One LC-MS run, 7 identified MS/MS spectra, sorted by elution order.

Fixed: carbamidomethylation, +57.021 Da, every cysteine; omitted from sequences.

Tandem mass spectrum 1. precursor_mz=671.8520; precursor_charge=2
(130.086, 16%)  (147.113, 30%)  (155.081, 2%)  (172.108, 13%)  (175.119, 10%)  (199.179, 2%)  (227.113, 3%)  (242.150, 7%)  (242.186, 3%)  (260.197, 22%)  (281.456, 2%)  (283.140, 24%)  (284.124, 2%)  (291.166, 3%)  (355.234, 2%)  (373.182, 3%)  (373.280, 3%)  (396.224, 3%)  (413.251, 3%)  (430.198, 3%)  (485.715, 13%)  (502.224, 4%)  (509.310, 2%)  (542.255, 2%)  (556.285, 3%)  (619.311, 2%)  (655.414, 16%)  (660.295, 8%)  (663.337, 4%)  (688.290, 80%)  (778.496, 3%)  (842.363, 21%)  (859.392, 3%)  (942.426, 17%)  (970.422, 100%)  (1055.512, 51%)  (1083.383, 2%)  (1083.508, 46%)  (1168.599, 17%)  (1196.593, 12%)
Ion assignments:
y1 +K 147.11
y2 +I 260.20
y3 +I 373.28
y6 +PGQ 655.41
b3 +SRE 373.18
b4 +E 502.22
b6 +GE 688.29
b8 +PG 842.36
b9 +Q 970.42
b9^2 485.72
b10 +I 1083.51
b10^2 542.26
b11 +I 1196.59
y1-NH3 130.09
y2-H2O 242.19
b2-NH3 227.11
a6 660.30
a9 942.43
a10 1055.51
a11 1168.60
p-NH3^2 663.34
internal-PG 155.08
internal-QI 242.15
internal-PGQ 283.14
internal-GEP 284.12
internal-QII 355.23
internal-PGQI 396.22
internal-PGQII 509.31
Peptide candidates:
- SREEGEPGQIIK - 0.99
PTMs: none | Explained intensity: 91% | Measured neutral mass: 1341.689 Da

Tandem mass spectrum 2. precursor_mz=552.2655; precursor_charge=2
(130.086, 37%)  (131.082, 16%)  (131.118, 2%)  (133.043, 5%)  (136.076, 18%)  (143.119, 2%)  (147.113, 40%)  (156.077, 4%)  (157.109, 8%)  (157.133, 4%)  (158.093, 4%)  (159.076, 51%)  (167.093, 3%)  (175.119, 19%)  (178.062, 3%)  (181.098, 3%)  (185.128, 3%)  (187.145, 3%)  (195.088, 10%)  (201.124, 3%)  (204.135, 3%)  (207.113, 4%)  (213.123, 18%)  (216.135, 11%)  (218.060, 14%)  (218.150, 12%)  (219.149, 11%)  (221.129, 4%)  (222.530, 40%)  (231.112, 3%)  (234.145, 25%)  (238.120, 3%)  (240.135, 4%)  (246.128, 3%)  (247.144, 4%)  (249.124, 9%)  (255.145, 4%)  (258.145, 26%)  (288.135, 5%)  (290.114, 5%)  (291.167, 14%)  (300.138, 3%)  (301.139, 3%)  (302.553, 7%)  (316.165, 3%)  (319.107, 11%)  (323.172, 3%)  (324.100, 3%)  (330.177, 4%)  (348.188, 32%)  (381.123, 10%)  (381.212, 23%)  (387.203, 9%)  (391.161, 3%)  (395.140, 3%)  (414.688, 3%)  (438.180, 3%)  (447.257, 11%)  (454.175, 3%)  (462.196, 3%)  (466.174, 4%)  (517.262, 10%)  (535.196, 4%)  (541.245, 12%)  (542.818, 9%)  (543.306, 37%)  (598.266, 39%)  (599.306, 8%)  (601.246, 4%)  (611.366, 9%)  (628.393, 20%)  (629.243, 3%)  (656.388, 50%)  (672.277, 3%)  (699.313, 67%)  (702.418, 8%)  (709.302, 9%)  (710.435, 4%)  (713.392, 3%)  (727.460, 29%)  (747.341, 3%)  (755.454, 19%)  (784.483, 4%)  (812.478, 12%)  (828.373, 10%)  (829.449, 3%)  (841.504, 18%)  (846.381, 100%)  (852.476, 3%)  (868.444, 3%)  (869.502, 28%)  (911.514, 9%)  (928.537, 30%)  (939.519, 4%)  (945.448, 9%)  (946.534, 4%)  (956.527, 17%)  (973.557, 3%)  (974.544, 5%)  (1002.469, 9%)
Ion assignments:
y1 +K 147.11
y2 +A 218.15
y3 +Y 381.21
y4 +C 541.25
y5 +G 598.27
y6 +T 699.31
y7 +F 846.38
y8 +V 945.45
y9 +G 1002.47
b2 +TG 159.08
b3 +V 258.15
y1-NH3 130.09
y2-NH3 201.12
y7-H2O 828.37
y7-H2O^2 414.69
b3-H2O 240.14
b4-H2O 387.20
a2 131.08
internal-TGC 319.11
internal-GCY 381.12
internal-CYA 395.14
internal-FTGC 466.17
C(cam) immonium 133.04
Y immonium 136.08
Peptide candidates:
- TGVFTGCYAK - 0.99
PTMs: only the fixed ones | Explained intensity: 43% | Measured neutral mass: 1102.516 Da
Apparently also in the isolation window: RPFAAIVGGSK/2 at m/z 551.82, with y2 234.15, y3 291.17, y4 348.19, y5 447.26, b5 543.31, b6 656.39, y8 702.42, b7 755.45, b8 812.48, b9 869.50, y10 946.53, b10 956.53

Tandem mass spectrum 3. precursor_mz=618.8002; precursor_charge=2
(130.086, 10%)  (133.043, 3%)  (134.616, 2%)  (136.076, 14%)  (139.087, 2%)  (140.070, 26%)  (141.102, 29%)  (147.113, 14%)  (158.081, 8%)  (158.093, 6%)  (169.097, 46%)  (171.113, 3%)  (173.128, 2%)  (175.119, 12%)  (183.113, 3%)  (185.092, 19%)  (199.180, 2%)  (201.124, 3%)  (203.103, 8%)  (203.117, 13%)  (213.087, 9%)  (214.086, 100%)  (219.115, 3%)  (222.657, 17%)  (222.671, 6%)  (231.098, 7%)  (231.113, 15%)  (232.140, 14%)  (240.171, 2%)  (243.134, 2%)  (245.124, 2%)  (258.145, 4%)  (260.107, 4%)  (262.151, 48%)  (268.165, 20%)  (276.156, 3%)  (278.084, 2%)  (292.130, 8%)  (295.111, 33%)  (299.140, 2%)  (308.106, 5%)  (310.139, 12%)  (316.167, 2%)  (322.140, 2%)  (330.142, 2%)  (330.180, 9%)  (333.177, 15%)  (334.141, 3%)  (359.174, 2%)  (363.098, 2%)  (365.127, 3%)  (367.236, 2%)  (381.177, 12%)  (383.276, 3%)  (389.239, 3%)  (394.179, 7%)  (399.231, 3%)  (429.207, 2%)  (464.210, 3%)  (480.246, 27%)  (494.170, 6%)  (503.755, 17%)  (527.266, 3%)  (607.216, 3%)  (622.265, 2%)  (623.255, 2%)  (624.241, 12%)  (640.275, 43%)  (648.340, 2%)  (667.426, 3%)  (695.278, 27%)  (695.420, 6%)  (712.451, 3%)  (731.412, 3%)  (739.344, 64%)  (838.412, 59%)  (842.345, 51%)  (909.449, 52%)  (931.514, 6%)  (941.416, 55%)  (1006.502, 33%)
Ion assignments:
y1 +K 147.11
y2 +E 276.16
y3 +G 333.18
y4 +F 480.25
y5 +C 640.28
y6 +V 739.34
y7 +V 838.41
y8 +A 909.45
y9 +P 1006.50
y9^2 503.76
b2 +ET 231.10
y1-NH3 130.09
y2-H2O 258.15
y5-H2O 622.27
y5-NH3 623.26
b2-H2O 213.09
b3-H2O 310.14
b4-H2O 381.18
a2 203.10
internal-PAV 268.17
internal-FGE 334.14
internal-VVC 359.17
internal-CFG 365.13
internal-PAVV 367.24
internal-CFGE 494.17
internal-PAVVC 527.27
C(cam) immonium 133.04
Peptide candidates:
- ETPAVVCFGEK - 0.99
PTMs: only the fixed ones | Explained intensity: 39% | Measured neutral mass: 1235.586 Da
Apparently also in the isolation window: FM[Oxidation]VFACSDSR/2 at m/z 618.26, with y1 175.12, y2 262.15, b2 295.11, b3 394.18, y4 464.21, y5 624.24, y6 695.28, y7 842.35, y8 941.42

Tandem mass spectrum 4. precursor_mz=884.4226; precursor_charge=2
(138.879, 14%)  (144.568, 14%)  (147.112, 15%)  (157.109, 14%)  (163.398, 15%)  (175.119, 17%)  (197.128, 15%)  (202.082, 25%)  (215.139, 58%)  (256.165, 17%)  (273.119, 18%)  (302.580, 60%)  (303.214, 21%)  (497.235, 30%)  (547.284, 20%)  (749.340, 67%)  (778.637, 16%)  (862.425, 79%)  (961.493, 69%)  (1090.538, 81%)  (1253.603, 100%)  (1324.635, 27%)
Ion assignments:
y1 +R 175.12
y2 +K 303.21
y4 +DE 547.28
y6 +SD 749.34
y7 +L 862.43
y8 +V 961.49
y9 +E 1090.54
y10 +Y 1253.60
y11 +A 1324.64
y1-H2O 157.11
b5-H2O 497.24
a2 215.14
internal-SN 202.08
internal-SNA 273.12
Peptide candidates:
- EISNAYEVLSDDEKR - 0.99
PTMs: none | Explained intensity: 79% | Measured neutral mass: 1766.831 Da

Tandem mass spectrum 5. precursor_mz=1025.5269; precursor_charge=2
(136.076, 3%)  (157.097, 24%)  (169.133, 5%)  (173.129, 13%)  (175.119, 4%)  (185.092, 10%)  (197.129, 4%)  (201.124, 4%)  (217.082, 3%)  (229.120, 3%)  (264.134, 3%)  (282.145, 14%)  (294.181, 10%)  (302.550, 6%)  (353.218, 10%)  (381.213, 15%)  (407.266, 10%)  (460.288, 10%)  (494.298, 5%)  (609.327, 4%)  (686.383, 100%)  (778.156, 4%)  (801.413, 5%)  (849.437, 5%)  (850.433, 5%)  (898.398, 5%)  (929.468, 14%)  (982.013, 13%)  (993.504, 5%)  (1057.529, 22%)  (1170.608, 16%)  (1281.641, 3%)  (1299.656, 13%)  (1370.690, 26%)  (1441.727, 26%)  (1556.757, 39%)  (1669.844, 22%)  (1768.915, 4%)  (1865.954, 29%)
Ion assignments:
y1 +R 175.12
y4 +ATL 460.29
y6 +PE 686.38
y7 +D 801.41
y8 +Q 929.47
y9 +Q 1057.53
y10 +L 1170.61
y11 +E 1299.66
y12 +A 1370.69
y13 +A 1441.73
y14 +D 1556.76
y15 +I 1669.84
y16 +V 1768.92
y17 +P 1865.95
y18^2 +P 982.01
b2 +SP 185.09
b3 +P 282.15
b4 +V 381.21
b5 +I 494.30
b6 +D 609.33
y11-H2O 1281.64
b3-H2O 264.13
a2 157.10
a4 353.22
internal-PV-CO 169.13
internal-PV 197.13
internal-ID-CO 201.12
internal-ID 229.12
internal-PPV 294.18
internal-PPVI 407.27
Peptide candidates:
- SPPVIDAAELQQDPEATLR - 0.99
PTMs: none | Explained intensity: 90% | Measured neutral mass: 2049.039 Da

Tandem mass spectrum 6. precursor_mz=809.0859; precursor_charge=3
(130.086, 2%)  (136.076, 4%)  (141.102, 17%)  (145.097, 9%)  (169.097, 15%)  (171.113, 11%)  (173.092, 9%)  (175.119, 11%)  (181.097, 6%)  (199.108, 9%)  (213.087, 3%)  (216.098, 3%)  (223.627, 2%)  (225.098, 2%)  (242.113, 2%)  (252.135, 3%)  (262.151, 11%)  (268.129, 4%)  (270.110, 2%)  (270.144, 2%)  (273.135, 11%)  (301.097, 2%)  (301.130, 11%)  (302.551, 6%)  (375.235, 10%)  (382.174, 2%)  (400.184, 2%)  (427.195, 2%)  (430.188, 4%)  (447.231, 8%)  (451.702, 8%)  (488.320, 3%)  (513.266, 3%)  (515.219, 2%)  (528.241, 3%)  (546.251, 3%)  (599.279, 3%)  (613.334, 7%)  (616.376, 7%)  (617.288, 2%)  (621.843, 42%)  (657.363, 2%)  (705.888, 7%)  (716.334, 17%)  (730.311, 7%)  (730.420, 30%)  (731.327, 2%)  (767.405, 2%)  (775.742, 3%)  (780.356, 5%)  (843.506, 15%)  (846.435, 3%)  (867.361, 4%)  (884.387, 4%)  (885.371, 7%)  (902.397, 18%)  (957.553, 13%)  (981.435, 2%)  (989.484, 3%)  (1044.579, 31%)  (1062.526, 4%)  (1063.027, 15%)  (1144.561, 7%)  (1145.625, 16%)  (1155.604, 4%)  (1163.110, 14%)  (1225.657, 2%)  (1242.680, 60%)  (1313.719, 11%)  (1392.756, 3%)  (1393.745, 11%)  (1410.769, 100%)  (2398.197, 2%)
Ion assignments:
y1 +R 175.12
y2 +S 262.15
y3 +I 375.24
y4 +L 488.32
y5 +Q 616.38
y6 +N 730.42
y7 +L 843.51
y8 +N 957.55
y9 +S 1044.58
y10 +T 1145.63
y11 +P 1242.68
y11^2 621.84
y12 +A 1313.72
y12^2 657.36
y13 +P 1410.77
y13^2 705.89
b2 +TA 173.09
b6 546.25
b7 +A 617.29
b8 +N 731.33
b10 +NG 902.40
y11-NH3 1225.66
y11-NH3^2 613.33
y13-H2O 1392.76
y13-NH3 1393.75
b3-H2O 242.11
b6-H2O 528.24
b7-H2O 599.28
b10-H2O 884.39
b10-NH3 885.37
a2 145.10
internal-PA-CO 141.10
internal-PA 169.10
internal-GI 171.11
internal-PT-H2O 181.10
internal-PT 199.11
internal-SQ 216.10
internal-APT-H2O 252.14
internal-APT 270.14
internal-PTSN 400.18
internal-PTSNL 513.27
Peptide candidates:
- TASQSAANNGIPAPTSNLNQLISR - 0.99
PTMs: none | Explained intensity: 76% | Measured neutral mass: 2424.236 Da

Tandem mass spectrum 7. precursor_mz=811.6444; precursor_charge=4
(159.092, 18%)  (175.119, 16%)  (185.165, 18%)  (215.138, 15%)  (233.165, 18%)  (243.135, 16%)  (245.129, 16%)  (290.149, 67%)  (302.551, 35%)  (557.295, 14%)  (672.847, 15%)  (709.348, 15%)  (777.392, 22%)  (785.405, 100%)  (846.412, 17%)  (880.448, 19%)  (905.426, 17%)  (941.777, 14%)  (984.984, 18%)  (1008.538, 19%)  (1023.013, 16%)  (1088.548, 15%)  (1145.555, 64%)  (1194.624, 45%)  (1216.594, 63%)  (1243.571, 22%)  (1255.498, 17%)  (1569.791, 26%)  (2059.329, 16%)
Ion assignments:
y1 +R 175.12
y5 709.35
y6 +H 846.41
y8 +EL 1088.55
y9 +G 1145.56
y10 +A 1216.59
y11^2 +K 672.85
y13 +PQ 1569.79
y13^2 785.41
y16^2 +HFD 984.98
y20^2 1243.57
b3 +AAF 290.15
internal-EL-CO 215.14
internal-EL 243.14
Peptide candidates:
- AAFLQNLCDELHFDPQKAGELHEEIYR - 0.90
PTMs: only the fixed ones | Explained intensity: 61% | Measured neutral mass: 3242.548 Da

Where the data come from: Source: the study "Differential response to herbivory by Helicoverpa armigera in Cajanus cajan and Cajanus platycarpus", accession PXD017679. Organism(s): Cajanus cajan. Leaf protein extraction, FASP digestion with trypsin, C18 stage-tip cleanup, LC-MS/MS on Q Exactive HF. Conditions of this sample: material: leaf. Protein cleavage by trypsin. Analysis was carried out on Q Exactive HF.